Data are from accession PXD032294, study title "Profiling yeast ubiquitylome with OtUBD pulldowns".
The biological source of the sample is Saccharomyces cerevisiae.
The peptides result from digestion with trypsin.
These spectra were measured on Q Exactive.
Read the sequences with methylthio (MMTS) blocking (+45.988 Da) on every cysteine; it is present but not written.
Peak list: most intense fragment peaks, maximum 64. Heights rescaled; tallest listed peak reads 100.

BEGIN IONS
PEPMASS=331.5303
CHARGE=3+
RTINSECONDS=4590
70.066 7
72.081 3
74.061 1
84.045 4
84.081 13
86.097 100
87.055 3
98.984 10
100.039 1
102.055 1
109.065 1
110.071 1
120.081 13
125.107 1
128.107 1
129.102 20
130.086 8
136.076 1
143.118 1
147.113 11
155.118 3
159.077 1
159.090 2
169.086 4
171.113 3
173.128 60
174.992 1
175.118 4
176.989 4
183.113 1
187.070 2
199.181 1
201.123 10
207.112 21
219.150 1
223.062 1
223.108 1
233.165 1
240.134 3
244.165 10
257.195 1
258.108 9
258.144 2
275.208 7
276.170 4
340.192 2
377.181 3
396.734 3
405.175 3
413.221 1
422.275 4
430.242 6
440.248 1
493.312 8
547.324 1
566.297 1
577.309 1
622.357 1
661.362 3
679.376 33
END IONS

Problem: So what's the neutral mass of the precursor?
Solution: A neutral mass of 991.569 Da follows from (m/z − 1.00728) × 3.

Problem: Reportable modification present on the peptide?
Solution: No, there is none to report.

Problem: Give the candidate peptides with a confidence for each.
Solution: LSLGEAFKK [very high]

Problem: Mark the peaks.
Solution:
- 74.061: y1^2+
- 84.045: imm E-H2O
- 84.081: imm K-NH3
- 86.097: imm L/I
- 102.055: imm E
- 120.081: imm F
- 129.102: y1-H2O
- 130.086: y1-NH3
- 143.118: int LG-CO
- 147.113: y1
- 159.077: int GE-CO
- 171.113: int LG
- 173.128: a2
- 183.113: b2-H2O
- 187.070: int GE
- 201.123: b2
- 240.134: int SLG-H2O
- 257.195: y2-H2O
- 258.108: int GEA
- 258.144: int SLG
- 275.208: y2
- 276.170: int FK
- 340.192: y6^2+
- 396.734: y7^2+
- 405.175: int GEAF
- 422.275: y3
- 440.248: y8^2+
- 493.312: y4
- 622.357: y5
- 661.362: y6-H2O
- 679.376: y6

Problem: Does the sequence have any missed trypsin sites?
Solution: Missed sites: 1, after K8.